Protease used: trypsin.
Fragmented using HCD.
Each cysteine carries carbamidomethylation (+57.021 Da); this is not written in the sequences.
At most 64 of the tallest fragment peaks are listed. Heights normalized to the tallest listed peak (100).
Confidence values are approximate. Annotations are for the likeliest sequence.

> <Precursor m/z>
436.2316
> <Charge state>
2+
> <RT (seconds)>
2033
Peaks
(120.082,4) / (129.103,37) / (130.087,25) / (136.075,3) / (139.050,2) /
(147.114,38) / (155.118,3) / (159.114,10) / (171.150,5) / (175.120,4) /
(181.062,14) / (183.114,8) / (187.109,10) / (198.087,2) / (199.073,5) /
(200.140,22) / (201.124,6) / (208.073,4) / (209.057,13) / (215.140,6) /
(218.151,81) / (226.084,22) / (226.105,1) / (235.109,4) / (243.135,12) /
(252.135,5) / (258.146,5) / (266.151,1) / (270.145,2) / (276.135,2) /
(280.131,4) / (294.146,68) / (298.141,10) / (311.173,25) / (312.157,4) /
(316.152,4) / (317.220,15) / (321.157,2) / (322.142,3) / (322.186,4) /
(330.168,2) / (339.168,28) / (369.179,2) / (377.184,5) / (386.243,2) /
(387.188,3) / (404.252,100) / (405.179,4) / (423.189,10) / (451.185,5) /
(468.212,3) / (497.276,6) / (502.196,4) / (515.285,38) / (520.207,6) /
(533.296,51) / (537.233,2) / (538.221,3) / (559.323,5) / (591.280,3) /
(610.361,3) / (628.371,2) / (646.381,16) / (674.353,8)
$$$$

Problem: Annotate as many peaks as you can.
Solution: 147.11 (y1 +K), 218.15 (y2 +A), 317.22 (y3 +V), 404.25 (y4 +S), 533.30 (y5 +E), 646.38 (y6 +L), 226.08 (b2 +[Gln->pyro-Glu]-QN), 339.17 (b3 +L), 468.21 (b4 +E), 129.10 (y1-H2O), 130.09 (y1-NH3), 200.14 (y2-H2O), 201.12 (y2-NH3), 386.24 (y4-H2O), 515.29 (y5-H2O), 258.15 (y5-H2O^2+), 628.37 (y6-H2O), 208.07 (b2-H2O), 209.06 (b2-NH3), 321.16 (b3-H2O), 322.14 (b3-NH3), 451.19 (b4-NH3), 537.23 (b5-H2O), 538.22 (b5-NH3), 198.09 (a2), 311.17 (a3), 159.11 (internal-SV-CO), 187.11 (internal-SV), 215.14 (internal-LE-CO), 243.14 (internal-LE), 298.14 (internal-ESV-H2O), 312.16 (internal-LES-H2O), 316.15 (internal-ESV), 330.17 (internal-LES), 387.19 (internal-ESVA)

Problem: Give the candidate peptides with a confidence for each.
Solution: [Gln->pyro-Glu]-QNLESVAK (confident, 99%)